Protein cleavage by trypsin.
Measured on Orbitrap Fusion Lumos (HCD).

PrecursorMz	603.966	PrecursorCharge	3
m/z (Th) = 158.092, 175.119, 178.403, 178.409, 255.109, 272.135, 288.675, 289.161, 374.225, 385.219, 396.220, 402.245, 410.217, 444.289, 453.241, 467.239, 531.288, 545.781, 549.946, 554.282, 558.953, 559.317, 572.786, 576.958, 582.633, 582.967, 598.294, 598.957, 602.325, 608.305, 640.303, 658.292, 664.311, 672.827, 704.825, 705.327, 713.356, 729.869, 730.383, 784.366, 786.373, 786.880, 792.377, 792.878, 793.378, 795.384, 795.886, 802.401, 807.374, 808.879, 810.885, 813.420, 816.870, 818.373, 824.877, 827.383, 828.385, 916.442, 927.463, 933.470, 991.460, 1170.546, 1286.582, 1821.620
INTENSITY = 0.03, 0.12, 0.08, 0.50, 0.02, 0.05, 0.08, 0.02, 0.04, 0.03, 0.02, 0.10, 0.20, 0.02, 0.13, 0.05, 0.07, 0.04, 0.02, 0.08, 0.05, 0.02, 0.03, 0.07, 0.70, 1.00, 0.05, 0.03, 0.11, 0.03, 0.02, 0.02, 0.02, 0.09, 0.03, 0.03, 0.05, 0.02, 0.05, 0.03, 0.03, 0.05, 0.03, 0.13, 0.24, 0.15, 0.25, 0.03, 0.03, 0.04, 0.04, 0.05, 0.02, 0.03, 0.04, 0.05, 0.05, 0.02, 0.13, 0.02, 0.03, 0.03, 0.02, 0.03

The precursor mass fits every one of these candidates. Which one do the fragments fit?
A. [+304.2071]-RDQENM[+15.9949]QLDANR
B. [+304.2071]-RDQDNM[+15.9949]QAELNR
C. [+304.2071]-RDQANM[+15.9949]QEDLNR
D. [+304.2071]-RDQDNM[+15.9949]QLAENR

B ([+304.2071]-RDQDNM[+15.9949]QAELNR).

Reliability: 0.99
Explained peaks:
m/z 158.092: y1-NH3
m/z 175.119: y1
m/z 272.135: y2-NH3
m/z 288.675: b2++
m/z 289.161: y2
m/z 385.219: y3-NH3
m/z 402.245: y3
m/z 410.217: b4++
m/z 467.239: b5++
m/z 531.288: y4
m/z 559.317: b2-NH3
m/z 582.633: precursor-CH4SO+++
m/z 582.967: precursor-CH4SO+++ isotope
m/z 598.294: precursor-NH3+++
m/z 602.325: y5
m/z 640.303: b8++
m/z 704.825: b9++
m/z 705.327: b9++ isotope
m/z 713.356: y6-NH3
m/z 730.383: y6
m/z 802.401: b4-NH3
m/z 813.420: y7-CH4SO
m/z 916.442: b5-NH3
m/z 927.463: y8-CH4SO
m/z 933.470: b5
m/z 991.460: y8
m/z 1170.546: y10-CH4SO